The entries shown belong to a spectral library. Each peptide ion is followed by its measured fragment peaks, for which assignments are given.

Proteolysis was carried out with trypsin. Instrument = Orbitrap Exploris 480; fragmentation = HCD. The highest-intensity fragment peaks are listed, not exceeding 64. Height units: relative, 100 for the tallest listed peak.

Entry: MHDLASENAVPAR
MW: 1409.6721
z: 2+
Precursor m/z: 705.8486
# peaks
- mass_to_charge 104.543, ab 4
- mass_to_charge 110.072, ab 10, id imm. H
- mass_to_charge 126.958, ab 4
- mass_to_charge 129.103, ab 16
- mass_to_charge 129.580, ab 4
- mass_to_charge 154.319, ab 5
- mass_to_charge 166.062, ab 13
- mass_to_charge 175.121, ab 12, id y1
- mass_to_charge 199.110, ab 5
- mass_to_charge 235.603, ab 5
- mass_to_charge 241.113, ab 15, id a2
- mass_to_charge 252.082, ab 15
- mass_to_charge 253.093, ab 10, id int(HD)
- mass_to_charge 269.108, ab 73, id b2
- mass_to_charge 270.108, ab 5
- mass_to_charge 326.185, ab 8, id y3-17
- mass_to_charge 328.168, ab 5
- mass_to_charge 343.211, ab 37, id y3
- mass_to_charge 346.179, ab 9
- mass_to_charge 366.179, ab 5, id int(HDL)
- mass_to_charge 384.135, ab 54, id b3
- mass_to_charge 417.244, ab 5
- mass_to_charge 442.281, ab 7, id y4
- mass_to_charge 497.222, ab 18, id b4
- mass_to_charge 560.276, ab 10
- mass_to_charge 568.260, ab 13, id b5
- mass_to_charge 627.364, ab 8, id y6
- mass_to_charge 640.326, ab 36, id y12(2+)
- mass_to_charge 648.271, ab 4
- mass_to_charge 651.262, ab 27
- mass_to_charge 688.324, ab 14
- mass_to_charge 696.353, ab 5
- mass_to_charge 696.815, ab 25
- mass_to_charge 697.342, ab 15, id parent-17(2+)
- mass_to_charge 756.401, ab 10, id y7
- mass_to_charge 784.329, ab 5, id b7
- mass_to_charge 815.326, ab 24
- mass_to_charge 843.436, ab 50, id y8
- mass_to_charge 914.476, ab 47, id y9
- mass_to_charge 969.414, ab 7, id b9
- mass_to_charge 1027.560, ab 46, id y10
- mass_to_charge 1068.471, ab 13, id b10
- mass_to_charge 1142.585, ab 100, id y11
$$$$
ID confidence: very strong

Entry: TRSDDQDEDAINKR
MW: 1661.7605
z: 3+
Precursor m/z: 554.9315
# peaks
- mass_to_charge 101.072, ab 12, id imm. Q
- mass_to_charge 102.056, ab 46, id imm. E
- mass_to_charge 129.103, ab 6
- mass_to_charge 157.134, ab 10
- mass_to_charge 175.120, ab 33, id y1
- mass_to_charge 209.132, ab 4, id y3(2+)
- mass_to_charge 217.083, ab 6, id int(DE-28)
- mass_to_charge 227.067, ab 12, id int(DE-18)
- mass_to_charge 241.131, ab 17, id b2-17
- mass_to_charge 244.094, ab 7, id int(DQ)
- mass_to_charge 245.078, ab 17, id int(DE)
- mass_to_charge 258.157, ab 12, id b2
- mass_to_charge 265.676, ab 13, id y4(2+)
- mass_to_charge 288.126, ab 15, id b5(2+)
- mass_to_charge 296.640, ab 12
- mass_to_charge 301.195, ab 38, id y5(2+)
- mass_to_charge 303.217, ab 10, id y2
- mass_to_charge 334.638, ab 5
- mass_to_charge 342.096, ab 6, id int(DED-18)
- mass_to_charge 352.156, ab 7, id b6(2+)
- mass_to_charge 358.708, ab 24, id y6(2+)
- mass_to_charge 360.104, ab 6, id int(DED)
- mass_to_charge 392.152, ab 8
- mass_to_charge 400.232, ab 9, id y3-17
- mass_to_charge 400.662, ab 5, id b7-18(2+)
- mass_to_charge 401.157, ab 14, id b7-17(2+)
- mass_to_charge 409.670, ab 19, id b7(2+)
- mass_to_charge 414.225, ab 24, id y7-18(2+)
- mass_to_charge 417.259, ab 81, id y3
- mass_to_charge 423.229, ab 17, id y7(2+)
- mass_to_charge 460.218, ab 25, id b4
- mass_to_charge 465.677, ab 5, id b8-17(2+)
- mass_to_charge 474.190, ab 5, id b8(2+)
- mass_to_charge 480.745, ab 10, id y8(2+)
- mass_to_charge 522.698, ab 5, id b9-18(2+)
- mass_to_charge 523.195, ab 6, id b9-17(2+)
- mass_to_charge 530.344, ab 70, id y4
- mass_to_charge 531.704, ab 11, id b9(2+)
- mass_to_charge 536.265, ab 12, id y9-17(2+)
- mass_to_charge 543.249, ab 6
- mass_to_charge 543.586, ab 9
- mass_to_charge 544.772, ab 4, id y9(2+)
- mass_to_charge 548.929, ab 13, id parent-18(3+)
- mass_to_charge 549.258, ab 34, id parent-17(3+)
- mass_to_charge 557.231, ab 6, id b5-18
- mass_to_charge 575.245, ab 100, id b5
- mass_to_charge 584.358, ab 5, id y5-17
- mass_to_charge 592.273, ab 34
- mass_to_charge 601.381, ab 80, id y5
- mass_to_charge 686.277, ab 6, id b6-17
- mass_to_charge 698.396, ab 6, id y6-18
- mass_to_charge 699.388, ab 8, id y6-17
- mass_to_charge 703.306, ab 47, id b6
- mass_to_charge 716.409, ab 98, id y6
- mass_to_charge 801.303, ab 18, id b7-17
- mass_to_charge 818.332, ab 88, id b7
- mass_to_charge 827.443, ab 12, id y7-18
- mass_to_charge 845.452, ab 33, id y7
- mass_to_charge 930.352, ab 6, id b8-17
- mass_to_charge 947.372, ab 13, id b8
- mass_to_charge 960.479, ab 24, id y8
- mass_to_charge 1045.380, ab 8, id b9-17
- mass_to_charge 1062.404, ab 36, id b9
- mass_to_charge 1133.443, ab 20, id b10
$$$$
ID confidence: very strong